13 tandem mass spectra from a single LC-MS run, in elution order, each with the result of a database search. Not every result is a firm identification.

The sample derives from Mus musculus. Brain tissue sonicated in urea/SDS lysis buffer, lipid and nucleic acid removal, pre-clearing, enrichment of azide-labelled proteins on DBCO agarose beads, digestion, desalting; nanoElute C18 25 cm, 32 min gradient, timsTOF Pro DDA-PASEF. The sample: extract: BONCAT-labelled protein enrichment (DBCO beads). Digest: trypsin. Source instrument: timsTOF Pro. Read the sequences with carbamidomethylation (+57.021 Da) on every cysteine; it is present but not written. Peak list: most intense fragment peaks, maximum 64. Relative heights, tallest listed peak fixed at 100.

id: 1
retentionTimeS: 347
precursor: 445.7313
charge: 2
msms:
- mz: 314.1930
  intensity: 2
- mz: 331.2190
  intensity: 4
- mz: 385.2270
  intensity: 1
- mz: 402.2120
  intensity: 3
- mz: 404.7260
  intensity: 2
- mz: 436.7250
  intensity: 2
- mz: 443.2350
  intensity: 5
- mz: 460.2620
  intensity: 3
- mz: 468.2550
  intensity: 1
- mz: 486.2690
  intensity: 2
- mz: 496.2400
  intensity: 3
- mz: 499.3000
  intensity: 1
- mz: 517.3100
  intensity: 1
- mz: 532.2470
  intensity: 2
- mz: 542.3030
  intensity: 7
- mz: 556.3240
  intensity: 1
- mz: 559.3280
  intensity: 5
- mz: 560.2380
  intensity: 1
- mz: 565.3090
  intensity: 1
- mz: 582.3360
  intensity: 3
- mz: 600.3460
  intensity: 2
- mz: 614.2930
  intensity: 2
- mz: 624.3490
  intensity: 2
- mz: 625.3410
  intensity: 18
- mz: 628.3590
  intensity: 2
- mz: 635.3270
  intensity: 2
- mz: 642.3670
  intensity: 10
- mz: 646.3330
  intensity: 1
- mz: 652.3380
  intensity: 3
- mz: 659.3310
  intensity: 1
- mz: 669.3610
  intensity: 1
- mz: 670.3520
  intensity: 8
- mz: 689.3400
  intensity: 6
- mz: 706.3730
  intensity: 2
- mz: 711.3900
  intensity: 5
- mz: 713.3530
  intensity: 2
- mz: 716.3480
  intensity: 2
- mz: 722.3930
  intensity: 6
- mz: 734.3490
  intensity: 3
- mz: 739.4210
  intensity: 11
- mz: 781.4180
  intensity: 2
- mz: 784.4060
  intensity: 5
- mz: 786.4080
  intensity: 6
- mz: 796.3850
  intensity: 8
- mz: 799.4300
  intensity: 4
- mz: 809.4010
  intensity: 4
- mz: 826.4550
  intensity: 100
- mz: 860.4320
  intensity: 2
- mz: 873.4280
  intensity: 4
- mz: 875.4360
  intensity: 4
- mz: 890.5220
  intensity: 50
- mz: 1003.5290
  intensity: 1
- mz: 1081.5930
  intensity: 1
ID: SPM[Oxidation]VERR
Estimated probability: 0.90
Matched intensity: 19%
Bonds covered: 5 of 6
Ions assigned:
739.4210,y6-CH4SO
642.3670,y5-CH4SO
542.3030,y4-NH3
689.3400,y5-NH3
443.2350,y3-NH3
559.3280,y4
331.2190,y2
402.2120,y6++
652.3380,b6-CH4SO
496.2400,b5-CH4SO
460.2620,y3
706.3730,y5
436.7250,parent-H2O++
314.1930,y2-NH3
560.2380,b5

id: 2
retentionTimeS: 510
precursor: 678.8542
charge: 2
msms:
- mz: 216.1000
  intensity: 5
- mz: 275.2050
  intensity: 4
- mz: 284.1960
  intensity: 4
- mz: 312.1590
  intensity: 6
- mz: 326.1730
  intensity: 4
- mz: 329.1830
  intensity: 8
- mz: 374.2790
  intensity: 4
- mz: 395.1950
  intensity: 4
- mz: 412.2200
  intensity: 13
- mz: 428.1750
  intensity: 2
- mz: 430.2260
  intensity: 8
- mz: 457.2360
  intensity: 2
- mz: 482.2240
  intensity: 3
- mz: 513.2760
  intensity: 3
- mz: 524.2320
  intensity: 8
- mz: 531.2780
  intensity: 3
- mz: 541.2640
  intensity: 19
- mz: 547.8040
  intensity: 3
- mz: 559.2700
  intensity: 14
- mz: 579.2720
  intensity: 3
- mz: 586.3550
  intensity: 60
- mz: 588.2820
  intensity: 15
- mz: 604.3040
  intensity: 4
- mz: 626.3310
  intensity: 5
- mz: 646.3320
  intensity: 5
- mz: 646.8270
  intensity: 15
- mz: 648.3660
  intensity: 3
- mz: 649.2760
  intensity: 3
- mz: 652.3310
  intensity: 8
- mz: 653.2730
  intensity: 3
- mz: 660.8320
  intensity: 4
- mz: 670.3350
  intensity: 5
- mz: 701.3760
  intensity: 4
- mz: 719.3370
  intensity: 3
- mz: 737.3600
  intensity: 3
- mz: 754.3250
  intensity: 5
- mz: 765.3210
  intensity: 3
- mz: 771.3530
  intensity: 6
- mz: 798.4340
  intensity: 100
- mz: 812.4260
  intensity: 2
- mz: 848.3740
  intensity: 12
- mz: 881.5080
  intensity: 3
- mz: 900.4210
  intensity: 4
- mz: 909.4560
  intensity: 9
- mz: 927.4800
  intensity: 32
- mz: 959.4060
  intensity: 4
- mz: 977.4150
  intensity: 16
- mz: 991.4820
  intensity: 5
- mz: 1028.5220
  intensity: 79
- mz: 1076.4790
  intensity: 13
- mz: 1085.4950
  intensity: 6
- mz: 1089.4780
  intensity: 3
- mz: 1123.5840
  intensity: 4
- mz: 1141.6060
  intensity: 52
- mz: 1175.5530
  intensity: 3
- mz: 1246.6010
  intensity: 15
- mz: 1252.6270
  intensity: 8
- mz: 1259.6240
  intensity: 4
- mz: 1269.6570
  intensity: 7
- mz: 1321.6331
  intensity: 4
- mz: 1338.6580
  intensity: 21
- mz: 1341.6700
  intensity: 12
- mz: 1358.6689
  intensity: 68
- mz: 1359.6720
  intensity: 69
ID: SQITEPDPDVKK
Estimated probability: 0.99
Matched intensity: 57%
Bonds covered: 9 of 11
Ions assigned:
798.4340,y7
1028.5220,y9
586.3550,y5
1141.6060,y10
927.4800,y8
541.2640,b5-H2O
559.2700,b5
412.2200,b4-H2O
909.4560,y8-H2O
430.2260,b4
329.1830,b3
652.3310,internal PDPDVK
1252.6270,y11-NH3
524.2320,internal PDPDV
1269.6570,y11
312.1590,b3-NH3
771.3530,b7
754.3250,b7-NH3
670.3350,parent-NH3++
626.3310,y11-H2O++
216.1000,b2
275.2050,y2
1123.5840,y10-H2O
701.3760,y6
374.2790,y3
531.2780,a5

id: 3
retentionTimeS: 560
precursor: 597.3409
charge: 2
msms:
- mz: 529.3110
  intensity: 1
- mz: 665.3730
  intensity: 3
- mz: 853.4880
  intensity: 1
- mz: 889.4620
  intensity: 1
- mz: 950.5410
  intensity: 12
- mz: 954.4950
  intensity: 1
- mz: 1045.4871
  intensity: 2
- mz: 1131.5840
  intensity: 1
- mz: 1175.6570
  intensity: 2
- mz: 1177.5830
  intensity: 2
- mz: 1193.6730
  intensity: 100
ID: SRPPLNPVSAR
Estimated probability: 0.90
Matched intensity: 93%
Bonds covered: 3 of 10
Ions assigned:
1193.6730,parent
950.5410,y9
665.3730,b6
853.4880,y8
529.3110,y5

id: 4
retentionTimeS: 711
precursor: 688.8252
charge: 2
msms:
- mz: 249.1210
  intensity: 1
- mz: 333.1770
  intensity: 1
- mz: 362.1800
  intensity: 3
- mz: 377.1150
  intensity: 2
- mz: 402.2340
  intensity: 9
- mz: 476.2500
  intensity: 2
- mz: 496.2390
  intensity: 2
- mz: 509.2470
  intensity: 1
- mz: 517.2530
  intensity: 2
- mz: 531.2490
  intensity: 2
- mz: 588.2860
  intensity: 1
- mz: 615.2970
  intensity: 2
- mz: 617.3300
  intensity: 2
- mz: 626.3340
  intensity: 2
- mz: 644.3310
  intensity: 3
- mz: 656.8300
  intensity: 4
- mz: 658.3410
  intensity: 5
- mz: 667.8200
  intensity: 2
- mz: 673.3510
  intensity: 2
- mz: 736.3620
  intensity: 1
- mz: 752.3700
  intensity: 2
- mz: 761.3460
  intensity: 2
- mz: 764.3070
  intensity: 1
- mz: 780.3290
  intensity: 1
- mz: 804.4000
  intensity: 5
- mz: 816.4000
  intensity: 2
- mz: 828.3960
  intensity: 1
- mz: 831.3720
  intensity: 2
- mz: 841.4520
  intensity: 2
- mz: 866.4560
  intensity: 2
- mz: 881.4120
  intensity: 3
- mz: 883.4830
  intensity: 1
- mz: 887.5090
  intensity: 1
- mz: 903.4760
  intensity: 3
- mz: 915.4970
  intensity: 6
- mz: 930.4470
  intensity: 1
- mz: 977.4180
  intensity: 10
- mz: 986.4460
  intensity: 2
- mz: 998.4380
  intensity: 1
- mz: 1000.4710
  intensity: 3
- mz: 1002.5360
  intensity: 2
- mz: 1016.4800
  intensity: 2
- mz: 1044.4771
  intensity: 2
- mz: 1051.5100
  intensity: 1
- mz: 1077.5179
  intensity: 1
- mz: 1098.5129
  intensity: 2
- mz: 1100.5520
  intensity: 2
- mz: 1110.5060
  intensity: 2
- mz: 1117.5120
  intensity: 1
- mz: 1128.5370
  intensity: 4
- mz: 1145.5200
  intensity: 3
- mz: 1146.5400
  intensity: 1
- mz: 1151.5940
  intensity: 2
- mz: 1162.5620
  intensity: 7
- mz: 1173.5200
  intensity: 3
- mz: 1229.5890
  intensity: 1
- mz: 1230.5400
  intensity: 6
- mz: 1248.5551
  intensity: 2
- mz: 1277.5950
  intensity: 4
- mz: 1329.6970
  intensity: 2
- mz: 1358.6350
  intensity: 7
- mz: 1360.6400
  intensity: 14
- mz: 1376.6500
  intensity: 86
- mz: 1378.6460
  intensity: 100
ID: FTAFREEYEGK
Estimated probability: 0.90
Matched intensity: 34%
Bonds covered: 7 of 10
Ions assigned:
1376.6500,parent
1230.5400,b10
1128.5370,y9
1173.5200,b9
1145.5200,a9
881.4120,b7
496.2390,y4
1110.5060,y9-H2O
615.2970,y10++
752.3700,b6
1044.4771,b8
1016.4800,a8
249.1210,b2
333.1770,y3
1229.5890,y10

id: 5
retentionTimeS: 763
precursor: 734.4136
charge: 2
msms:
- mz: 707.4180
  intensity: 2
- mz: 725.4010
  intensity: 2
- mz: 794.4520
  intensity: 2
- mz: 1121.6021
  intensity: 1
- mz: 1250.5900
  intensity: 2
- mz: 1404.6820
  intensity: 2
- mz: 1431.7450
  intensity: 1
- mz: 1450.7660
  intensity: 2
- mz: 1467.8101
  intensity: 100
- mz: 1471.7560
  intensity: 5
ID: RAPSPVVSPTELSK
Estimated probability: 0.60
Ions assigned:
1467.8101,parent
794.4520,b8
707.4180,b7
725.4010,parent-H2O++
1121.6021,b11

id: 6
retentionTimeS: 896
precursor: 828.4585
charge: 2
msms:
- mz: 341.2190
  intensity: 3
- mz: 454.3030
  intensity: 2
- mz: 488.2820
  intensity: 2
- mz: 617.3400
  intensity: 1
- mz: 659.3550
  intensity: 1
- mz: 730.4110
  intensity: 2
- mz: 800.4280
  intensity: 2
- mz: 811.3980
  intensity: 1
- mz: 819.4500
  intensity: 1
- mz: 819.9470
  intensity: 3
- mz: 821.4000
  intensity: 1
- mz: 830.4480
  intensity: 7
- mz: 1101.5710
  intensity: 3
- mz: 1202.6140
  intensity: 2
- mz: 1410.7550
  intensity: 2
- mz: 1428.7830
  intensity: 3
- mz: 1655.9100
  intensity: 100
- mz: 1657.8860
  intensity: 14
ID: NILLTNEQLENARK
Estimated probability: 0.90
Matched intensity: 78%
Bonds covered: 5 of 13
Ions assigned:
1655.9100,parent
1428.7830,y12
1101.5710,y9
819.9470,parent-NH3++
341.2190,b3
454.3030,b4
1202.6140,y10
819.4500,parent-H2O++
617.3400,y5

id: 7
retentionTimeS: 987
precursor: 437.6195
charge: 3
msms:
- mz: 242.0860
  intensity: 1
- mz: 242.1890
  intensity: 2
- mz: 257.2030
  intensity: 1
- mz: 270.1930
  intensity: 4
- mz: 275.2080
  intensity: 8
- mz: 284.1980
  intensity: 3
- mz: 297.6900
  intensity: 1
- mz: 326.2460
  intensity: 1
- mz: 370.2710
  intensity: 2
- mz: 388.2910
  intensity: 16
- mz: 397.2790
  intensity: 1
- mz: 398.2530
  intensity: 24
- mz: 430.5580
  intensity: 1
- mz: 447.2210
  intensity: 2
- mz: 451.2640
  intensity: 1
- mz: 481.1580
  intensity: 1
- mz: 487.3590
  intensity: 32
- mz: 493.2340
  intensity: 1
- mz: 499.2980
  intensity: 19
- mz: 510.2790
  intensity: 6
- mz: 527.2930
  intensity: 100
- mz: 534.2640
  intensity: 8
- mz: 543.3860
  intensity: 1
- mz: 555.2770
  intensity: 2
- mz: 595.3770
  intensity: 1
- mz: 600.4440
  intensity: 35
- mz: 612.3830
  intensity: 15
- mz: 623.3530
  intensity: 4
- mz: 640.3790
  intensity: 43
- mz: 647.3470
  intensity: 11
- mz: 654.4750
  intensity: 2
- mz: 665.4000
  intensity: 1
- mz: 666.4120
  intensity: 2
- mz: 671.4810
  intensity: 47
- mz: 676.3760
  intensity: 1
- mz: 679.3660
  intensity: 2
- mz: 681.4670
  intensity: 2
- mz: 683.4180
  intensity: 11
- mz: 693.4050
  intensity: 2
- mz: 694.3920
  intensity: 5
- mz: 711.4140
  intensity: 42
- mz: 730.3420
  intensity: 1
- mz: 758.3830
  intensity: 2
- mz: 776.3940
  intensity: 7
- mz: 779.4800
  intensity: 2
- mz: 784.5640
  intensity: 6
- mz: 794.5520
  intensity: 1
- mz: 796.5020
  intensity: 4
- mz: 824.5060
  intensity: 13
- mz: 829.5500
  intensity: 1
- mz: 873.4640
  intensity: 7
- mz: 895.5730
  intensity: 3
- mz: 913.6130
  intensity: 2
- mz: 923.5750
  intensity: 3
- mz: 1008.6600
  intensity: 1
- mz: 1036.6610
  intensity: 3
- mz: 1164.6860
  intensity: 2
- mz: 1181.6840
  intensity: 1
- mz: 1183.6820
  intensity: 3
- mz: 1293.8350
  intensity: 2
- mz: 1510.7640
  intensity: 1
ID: RLQELALVLKK
Estimated probability: 0.99
Matched intensity: 84%
Bonds covered: 8 of 10
Ions assigned:
527.2930,b4
671.4810,y6
640.3790,b5
711.4140,b6
600.4440,y5
487.3590,y4
398.2530,b3
499.2980,a4
388.2910,y3
612.3830,a5
824.5060,b7
683.4180,a6
275.2080,y2
784.5640,y7
694.3920,b6-NH3
623.3530,b5-NH3
270.1930,b2
796.5020,a7
895.5730,a8
923.5750,b8
1036.6610,b9
284.1980,internal ALV
913.6130,y8
693.4050,b6-H2O
326.2460,internal LVL
397.2790,internal LALV
1008.6600,a9

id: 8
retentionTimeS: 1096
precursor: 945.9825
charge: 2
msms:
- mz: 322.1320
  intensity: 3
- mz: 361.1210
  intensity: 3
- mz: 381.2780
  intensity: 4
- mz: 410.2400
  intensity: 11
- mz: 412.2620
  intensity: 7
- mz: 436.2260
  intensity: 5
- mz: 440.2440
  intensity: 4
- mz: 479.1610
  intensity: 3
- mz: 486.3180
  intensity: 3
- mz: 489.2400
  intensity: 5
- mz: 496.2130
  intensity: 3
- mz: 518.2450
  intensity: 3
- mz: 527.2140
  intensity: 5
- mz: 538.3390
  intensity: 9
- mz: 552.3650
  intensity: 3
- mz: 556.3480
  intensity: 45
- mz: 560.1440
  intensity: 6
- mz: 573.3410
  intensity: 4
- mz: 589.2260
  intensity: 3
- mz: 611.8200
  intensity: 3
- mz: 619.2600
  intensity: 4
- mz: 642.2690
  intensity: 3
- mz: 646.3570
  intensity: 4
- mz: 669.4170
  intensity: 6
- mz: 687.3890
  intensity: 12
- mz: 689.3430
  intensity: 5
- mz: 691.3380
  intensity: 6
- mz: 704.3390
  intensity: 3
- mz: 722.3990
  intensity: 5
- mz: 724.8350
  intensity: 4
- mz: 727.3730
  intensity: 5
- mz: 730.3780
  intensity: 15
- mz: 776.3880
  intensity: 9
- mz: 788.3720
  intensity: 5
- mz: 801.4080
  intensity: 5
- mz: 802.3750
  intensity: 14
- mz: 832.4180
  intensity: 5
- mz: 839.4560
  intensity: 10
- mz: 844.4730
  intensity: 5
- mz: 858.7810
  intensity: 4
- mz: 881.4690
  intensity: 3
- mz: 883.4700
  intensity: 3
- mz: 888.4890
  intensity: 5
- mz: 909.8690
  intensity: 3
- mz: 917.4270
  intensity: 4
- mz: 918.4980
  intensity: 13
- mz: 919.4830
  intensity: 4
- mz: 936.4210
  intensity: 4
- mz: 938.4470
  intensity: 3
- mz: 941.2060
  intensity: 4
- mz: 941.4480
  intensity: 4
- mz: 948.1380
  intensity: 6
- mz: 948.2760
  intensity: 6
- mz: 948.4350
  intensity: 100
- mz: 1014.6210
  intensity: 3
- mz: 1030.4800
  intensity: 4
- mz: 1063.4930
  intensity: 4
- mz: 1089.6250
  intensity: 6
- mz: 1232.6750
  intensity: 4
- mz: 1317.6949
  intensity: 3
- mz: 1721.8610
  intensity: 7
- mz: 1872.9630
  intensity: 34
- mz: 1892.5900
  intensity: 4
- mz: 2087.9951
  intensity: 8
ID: GIGLAAQDILHNNPSSQR
Estimated probability: 0.90
Matched intensity: 10%
Bonds covered: 5 of 17
Ions assigned:
802.3750,y7
839.4560,b9
412.2620,b5
1089.6250,b11
832.4180,y15++
1317.6949,b13
518.2450,y9-NH3++

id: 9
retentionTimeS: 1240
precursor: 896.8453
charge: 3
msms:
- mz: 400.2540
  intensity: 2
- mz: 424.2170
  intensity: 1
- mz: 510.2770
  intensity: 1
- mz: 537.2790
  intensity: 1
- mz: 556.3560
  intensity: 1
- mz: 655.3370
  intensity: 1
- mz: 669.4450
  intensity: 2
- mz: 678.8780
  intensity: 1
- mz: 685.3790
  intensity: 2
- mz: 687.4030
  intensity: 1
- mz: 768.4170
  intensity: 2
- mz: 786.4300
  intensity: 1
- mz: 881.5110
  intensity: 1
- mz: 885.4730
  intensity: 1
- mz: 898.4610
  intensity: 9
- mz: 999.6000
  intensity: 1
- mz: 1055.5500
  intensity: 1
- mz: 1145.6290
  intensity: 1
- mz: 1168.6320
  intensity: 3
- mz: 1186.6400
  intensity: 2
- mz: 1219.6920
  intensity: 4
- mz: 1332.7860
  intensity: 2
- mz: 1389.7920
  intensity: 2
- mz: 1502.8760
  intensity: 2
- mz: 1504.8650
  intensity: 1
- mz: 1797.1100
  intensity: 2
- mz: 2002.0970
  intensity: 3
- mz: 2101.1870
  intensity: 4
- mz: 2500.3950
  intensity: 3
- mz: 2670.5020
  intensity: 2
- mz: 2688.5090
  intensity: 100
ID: TSLSAKVNNASLIGLGYTQTLRPGVK
Estimated probability: 0.90
Matched intensity: 90%
Bonds covered: 12 of 25
Ions assigned:
2688.5090,parent
898.4610,b9-NH3
1219.6920,y11
2101.1870,y20
2002.0970,y19
2500.3950,y24
1168.6320,b12-H2O
1389.7920,y13
1332.7860,y12
400.2540,y4
1186.6400,b12
669.4450,y6
1502.8760,y14
687.4030,b7
1055.5500,b11-H2O
556.3560,y5
678.8780,b14++
1145.6290,y10-NH3
537.2790,b11++
999.6000,y9
881.5110,y8-NH3

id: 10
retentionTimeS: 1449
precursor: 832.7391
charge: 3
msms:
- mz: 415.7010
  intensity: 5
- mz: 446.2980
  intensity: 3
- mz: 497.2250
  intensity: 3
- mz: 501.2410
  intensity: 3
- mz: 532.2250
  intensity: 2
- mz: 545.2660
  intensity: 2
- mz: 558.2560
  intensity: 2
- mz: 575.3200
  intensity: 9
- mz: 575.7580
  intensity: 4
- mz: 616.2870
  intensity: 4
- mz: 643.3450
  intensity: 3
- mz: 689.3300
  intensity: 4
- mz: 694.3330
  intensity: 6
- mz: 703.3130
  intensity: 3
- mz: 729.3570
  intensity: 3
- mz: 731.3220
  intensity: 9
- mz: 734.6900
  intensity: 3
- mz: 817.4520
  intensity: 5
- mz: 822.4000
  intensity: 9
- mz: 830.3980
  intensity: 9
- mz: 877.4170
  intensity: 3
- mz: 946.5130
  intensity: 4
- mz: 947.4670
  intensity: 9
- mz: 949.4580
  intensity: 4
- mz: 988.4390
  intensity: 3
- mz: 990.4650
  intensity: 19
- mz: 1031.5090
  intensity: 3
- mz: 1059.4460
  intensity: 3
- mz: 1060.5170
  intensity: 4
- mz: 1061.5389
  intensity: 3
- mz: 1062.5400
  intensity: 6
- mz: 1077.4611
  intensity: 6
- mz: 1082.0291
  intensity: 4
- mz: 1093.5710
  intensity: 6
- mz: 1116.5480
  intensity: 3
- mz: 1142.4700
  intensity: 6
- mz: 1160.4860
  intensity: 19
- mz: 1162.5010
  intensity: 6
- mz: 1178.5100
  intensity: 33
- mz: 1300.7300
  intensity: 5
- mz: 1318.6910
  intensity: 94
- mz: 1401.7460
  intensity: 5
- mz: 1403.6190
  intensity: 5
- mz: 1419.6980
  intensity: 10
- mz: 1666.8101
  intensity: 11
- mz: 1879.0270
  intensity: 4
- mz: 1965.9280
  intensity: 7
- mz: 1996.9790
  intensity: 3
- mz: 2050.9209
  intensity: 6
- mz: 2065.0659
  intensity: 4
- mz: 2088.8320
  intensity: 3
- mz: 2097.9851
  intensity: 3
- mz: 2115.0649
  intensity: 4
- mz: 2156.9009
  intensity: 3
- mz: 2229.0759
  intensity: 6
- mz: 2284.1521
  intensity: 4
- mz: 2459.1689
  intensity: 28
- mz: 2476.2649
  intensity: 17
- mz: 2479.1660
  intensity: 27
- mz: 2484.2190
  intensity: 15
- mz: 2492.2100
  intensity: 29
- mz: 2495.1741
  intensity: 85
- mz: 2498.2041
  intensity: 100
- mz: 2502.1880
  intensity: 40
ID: GRGTCAQVCSTPQFEELESVLK
Estimated probability: 0.90
Matched intensity: 31%
Bonds covered: 10 of 21
Ions assigned:
1318.6910,y11
1178.5100,b11
1160.4860,b11-H2O
1666.8101,y14
830.3980,b8
731.3220,b7
947.4670,y16++
1093.5710,y9
2050.9209,b18
1077.4611,b10
415.7010,b8++
1401.7460,y12-H2O
1403.6190,b13
817.4520,y7
946.5130,y8
1059.4460,b10-H2O
446.2980,y4
532.2250,b5

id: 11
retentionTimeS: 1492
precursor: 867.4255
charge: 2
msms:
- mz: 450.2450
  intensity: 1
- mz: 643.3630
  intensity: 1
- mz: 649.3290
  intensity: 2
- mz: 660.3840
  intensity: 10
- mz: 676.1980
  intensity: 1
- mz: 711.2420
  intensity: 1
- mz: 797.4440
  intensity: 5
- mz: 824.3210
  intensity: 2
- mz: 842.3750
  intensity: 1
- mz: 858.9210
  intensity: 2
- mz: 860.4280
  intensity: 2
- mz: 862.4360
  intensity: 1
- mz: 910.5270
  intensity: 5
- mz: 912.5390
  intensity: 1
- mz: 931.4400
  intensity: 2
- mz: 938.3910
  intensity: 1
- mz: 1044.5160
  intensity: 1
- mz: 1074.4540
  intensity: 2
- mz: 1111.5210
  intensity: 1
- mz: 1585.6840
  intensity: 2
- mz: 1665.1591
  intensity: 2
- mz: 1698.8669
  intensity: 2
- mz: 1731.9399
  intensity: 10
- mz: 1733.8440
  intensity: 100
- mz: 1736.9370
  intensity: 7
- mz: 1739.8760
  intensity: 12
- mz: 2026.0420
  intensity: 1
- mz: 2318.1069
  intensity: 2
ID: SCDSFNLLHPIFQR
Estimated probability: 0.90
Matched intensity: 71%
Bonds covered: 5 of 13
Ions assigned:
1733.8440,parent
660.3840,y5
910.5270,y7
797.4440,y6
824.3210,b7
858.9210,parent-NH3++
450.2450,y3
711.2420,b6
643.3630,y5-NH3

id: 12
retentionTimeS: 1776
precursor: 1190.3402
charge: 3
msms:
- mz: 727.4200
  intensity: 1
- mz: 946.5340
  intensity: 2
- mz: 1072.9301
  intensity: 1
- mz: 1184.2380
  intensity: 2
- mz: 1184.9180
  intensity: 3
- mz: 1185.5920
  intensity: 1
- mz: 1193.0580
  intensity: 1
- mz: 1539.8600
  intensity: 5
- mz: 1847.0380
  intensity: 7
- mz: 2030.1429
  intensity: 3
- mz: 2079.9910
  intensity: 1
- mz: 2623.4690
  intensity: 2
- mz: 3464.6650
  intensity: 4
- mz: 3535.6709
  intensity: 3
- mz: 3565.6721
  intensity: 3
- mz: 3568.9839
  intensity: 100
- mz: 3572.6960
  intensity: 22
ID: LLQPFQPGSKPPFLATPPLPPLQSAPPPSQPPVK
Estimated probability: 0.60
Ions assigned:
3568.9839,parent
1847.0380,y18
1539.8600,y15
2030.1429,b19
946.5340,y9
2623.4690,b25
727.4200,b6

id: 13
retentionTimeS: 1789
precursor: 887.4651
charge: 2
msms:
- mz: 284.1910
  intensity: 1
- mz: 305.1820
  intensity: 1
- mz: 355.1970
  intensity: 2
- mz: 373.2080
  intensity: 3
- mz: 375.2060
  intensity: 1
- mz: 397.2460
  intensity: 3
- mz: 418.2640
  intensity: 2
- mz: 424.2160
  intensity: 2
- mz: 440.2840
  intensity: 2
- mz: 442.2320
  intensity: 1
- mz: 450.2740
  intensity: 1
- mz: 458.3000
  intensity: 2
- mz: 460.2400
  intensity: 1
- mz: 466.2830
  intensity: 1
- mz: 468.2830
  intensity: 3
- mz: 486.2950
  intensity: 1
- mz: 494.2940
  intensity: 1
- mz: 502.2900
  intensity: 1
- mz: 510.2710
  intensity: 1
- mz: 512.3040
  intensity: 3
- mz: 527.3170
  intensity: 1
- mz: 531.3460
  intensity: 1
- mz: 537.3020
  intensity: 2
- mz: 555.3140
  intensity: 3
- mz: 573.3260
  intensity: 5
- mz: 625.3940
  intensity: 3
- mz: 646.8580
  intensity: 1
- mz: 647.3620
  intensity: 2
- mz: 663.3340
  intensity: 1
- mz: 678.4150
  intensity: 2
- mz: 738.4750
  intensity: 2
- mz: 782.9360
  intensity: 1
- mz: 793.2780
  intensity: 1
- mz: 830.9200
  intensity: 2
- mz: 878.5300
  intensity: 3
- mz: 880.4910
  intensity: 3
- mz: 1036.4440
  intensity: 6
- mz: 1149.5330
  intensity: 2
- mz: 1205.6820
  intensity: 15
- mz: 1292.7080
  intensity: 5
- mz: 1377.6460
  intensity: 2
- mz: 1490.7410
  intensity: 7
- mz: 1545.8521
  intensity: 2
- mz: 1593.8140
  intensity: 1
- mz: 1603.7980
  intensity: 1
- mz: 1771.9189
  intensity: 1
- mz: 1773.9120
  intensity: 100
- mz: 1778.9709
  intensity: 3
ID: LGILDLLDEECKMPK
Estimated probability: 0.90
Matched intensity: 62%
Bonds covered: 9 of 14
Ions assigned:
1773.9120,parent
1490.7410,y12
1036.4440,y8
512.3040,b5
625.3940,b6
738.4750,b7
830.9200,y14++
1377.6460,y11
1149.5330,y9
1603.7980,y13
663.3340,y5
375.2060,y3
494.2940,b5-H2O